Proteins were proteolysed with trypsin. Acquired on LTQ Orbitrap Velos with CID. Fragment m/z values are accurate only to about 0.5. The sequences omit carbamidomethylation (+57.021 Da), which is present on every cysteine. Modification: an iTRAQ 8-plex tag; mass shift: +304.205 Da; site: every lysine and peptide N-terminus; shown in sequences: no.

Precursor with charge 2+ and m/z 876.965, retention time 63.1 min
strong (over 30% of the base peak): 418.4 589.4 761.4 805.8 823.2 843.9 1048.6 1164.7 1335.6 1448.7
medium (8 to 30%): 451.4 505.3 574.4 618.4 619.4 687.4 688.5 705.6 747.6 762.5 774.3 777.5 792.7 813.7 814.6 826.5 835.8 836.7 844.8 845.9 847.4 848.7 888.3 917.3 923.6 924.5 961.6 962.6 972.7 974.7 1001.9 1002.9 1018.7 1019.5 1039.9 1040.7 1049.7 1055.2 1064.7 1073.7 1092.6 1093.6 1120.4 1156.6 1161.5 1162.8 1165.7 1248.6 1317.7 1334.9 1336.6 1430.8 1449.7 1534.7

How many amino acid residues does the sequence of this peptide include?
14 residues long.

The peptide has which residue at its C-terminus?
Residue: arginine (R).

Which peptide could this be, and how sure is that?
LSSLSSLGDSTPER
Assignment confidence: 99%

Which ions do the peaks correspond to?
589.4 (y5), 1335.6 (y13), 1164.7 (b9), 1048.6 (y10), 418.4 (b1), 761.4 (y7), 1248.6 (y12), 961.6 (y9), 1161.5 (y11), 687.4 (b4-H2O or y6-NH3), 792.7 (b5), 974.7 (b7-H2O), 1336.6 (y13 isotope), 705.6 (b4), 1165.7 (b9 isotope), 962.6 (y9 isotope), 762.5 (y7 isotope), 505.3 (b2), 574.4 (b3-H2O), 1317.7 (y13-H2O)

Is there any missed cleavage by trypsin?
No, none.

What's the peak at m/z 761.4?
The peak at m/z 761.4 is the ion y7, which here means the last 7 residues (GDSTPER), charge 1+.

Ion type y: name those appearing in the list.
y5, y7, y9, y10, y11, y12 and y13.